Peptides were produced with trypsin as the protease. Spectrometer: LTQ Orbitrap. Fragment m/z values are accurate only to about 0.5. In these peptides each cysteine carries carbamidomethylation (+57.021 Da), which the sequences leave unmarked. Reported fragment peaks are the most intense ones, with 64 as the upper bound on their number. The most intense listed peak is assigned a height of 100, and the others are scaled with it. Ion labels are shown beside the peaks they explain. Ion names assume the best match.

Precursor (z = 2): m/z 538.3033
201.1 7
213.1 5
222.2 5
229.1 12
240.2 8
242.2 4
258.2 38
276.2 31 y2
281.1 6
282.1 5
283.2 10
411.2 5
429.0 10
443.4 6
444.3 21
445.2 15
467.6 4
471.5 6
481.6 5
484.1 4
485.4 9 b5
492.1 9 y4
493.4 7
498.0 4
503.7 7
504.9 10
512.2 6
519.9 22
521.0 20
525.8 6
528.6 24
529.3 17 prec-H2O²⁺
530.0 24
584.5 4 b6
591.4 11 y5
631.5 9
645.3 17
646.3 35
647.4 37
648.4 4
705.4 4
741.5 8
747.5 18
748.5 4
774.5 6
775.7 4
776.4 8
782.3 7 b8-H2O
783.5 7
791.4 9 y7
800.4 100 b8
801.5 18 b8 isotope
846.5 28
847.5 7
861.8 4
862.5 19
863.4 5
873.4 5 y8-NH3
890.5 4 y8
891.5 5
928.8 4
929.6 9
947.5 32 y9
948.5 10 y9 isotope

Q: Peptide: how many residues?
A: Number of residues: 10.

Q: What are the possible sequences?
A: KGVSIVTDEK - 99%

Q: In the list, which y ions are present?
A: y2, y4, y5, y7, y8 and y9.

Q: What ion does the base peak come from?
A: The signal at m/z 800.4 is annotated b8: the first 8 residues (KGVSIVTD), charge 1+.

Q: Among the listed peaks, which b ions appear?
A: b5, b6 and b8.

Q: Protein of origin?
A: E1 ubiquitin-activating enzyme (OsJ_25682, B9FV11), residues 994 to 1003; number of other genes with the same peptide: 2.